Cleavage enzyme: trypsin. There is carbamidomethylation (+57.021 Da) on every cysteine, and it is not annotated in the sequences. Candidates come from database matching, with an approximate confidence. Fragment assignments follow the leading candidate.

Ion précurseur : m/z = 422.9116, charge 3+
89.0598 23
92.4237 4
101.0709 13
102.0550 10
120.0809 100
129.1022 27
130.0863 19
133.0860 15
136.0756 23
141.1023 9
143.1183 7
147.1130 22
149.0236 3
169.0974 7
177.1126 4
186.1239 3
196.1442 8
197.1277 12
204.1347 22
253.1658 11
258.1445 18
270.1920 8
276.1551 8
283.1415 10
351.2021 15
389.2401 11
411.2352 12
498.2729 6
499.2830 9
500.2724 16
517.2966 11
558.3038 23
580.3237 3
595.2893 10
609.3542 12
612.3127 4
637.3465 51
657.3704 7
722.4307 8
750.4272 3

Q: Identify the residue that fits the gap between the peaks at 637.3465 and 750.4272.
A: The observed gap, 113.0807, agrees with the residue mass of leucine or isoleucine (L/I), 113.0841.

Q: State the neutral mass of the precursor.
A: 1265.713 Da, found by subtracting 1.00728 from the m/z and multiplying the difference by 3.

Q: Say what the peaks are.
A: 147.1130 = y1, 276.1551 = y2, 389.2401 = y3, 517.2966 = y4, 270.1920 = b2, 580.3237 = b4, 637.3465 = b5, 750.4272 = b6, 129.1022 = y1-H2O, 130.0863 = y1-NH3, 258.1445 = y2-H2O, 499.2830 = y4-H2O, 500.2724 = y4-NH3, 253.1658 = b2-NH3, 609.3542 = a5, 722.4307 = a6, 101.0709 = immonium Q, 102.0550 = immonium E, 120.0809 = immonium F, 136.0756 = immonium Y

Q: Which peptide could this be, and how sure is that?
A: IRFYGIQIEK (prob. 99%)

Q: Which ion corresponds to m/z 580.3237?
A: m/z 580.3237 is identified as b4, representing the first 4 residues (IRFY), charge 1+.